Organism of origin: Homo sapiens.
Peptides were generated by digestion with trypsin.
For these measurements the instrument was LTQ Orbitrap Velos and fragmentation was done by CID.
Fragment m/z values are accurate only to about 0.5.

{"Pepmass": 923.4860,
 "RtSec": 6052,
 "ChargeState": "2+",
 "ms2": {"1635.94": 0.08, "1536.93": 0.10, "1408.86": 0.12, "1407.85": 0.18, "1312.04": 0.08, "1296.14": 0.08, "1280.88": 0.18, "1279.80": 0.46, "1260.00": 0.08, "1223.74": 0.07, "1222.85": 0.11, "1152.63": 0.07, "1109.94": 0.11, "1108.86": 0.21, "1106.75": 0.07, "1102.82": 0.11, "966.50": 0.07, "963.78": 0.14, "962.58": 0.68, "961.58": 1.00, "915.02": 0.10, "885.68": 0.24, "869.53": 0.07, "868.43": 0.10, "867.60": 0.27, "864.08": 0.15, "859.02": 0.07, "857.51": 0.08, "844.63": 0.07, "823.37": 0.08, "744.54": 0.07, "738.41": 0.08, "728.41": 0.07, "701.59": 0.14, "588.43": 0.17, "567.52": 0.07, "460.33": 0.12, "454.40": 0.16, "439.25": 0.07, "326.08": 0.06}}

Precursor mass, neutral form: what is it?
Using (m/z − 1.00728) × 2, the mass is 1844.957 Da.

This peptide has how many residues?
It has 15 residues.

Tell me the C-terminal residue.
That is arginine (R).

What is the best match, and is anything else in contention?
LPVEQGNFPYLQWVR (confidence 0.99)

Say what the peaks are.
y3 460.33
y4 588.43
y5 701.59
y7 961.58
y8 1108.86
y9 1222.85
y10 1279.80
y11 1407.85
y12 1536.93
y13 1635.94
b4 439.25
b5 567.52
b7 738.41
b8 885.68
b8-H2O 867.60
a8 857.51
b8-H2O 13C 868.43
y7 13C 962.58
y8 13C 1109.94
y9 13C 1223.74
y10 13C 1280.88
y11 13C 1408.86

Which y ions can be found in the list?
y3, y4, y5, y7, y8, y9, y10, y11, y12 and y13.